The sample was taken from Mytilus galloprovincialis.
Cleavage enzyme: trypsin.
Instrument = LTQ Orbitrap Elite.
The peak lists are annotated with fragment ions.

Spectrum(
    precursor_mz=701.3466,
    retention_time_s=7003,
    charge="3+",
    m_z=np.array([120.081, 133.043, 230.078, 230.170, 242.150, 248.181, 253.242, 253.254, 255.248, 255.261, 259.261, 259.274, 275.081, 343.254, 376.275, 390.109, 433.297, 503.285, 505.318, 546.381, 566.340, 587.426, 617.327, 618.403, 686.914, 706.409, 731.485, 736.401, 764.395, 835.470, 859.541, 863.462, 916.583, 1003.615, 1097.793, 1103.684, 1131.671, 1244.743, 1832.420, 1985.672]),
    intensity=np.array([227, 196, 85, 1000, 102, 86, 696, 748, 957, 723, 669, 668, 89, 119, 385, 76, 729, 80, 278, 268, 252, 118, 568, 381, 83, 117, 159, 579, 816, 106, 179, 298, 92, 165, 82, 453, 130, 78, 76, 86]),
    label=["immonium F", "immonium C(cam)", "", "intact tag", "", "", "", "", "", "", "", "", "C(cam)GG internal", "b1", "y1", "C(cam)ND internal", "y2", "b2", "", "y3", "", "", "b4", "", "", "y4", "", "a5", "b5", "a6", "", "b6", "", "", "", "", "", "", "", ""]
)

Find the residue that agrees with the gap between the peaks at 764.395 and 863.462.
It works out to 99.067, which fits valine (V) (residue mass 99.068).

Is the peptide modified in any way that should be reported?
Yes. Reportable: a TMT 6/10/11-plex tag on the N-terminus, carbamidomethylation on C2, carbamidomethylation on C7, carbamidomethylation on C12 and a TMT 6/10/11-plex tag on K15.

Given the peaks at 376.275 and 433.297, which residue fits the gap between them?
Gap: 57.022 | Match: glycine (G) | Residue mass: 57.021

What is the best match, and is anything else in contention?
(tmt)-IC(cam)GGFVC(cam)NDGSC(cam)IGK(tmt)
Confidence in the match: secure
Looks chimeric with: (tmt)-K(tmt)ISESQIQLLEK(tmt)/3 at m/z 701.77, with y2 505.318, y3 618.403, y4 731.485, y5 859.541, b4 916.583, b5 1003.615, b6 1131.671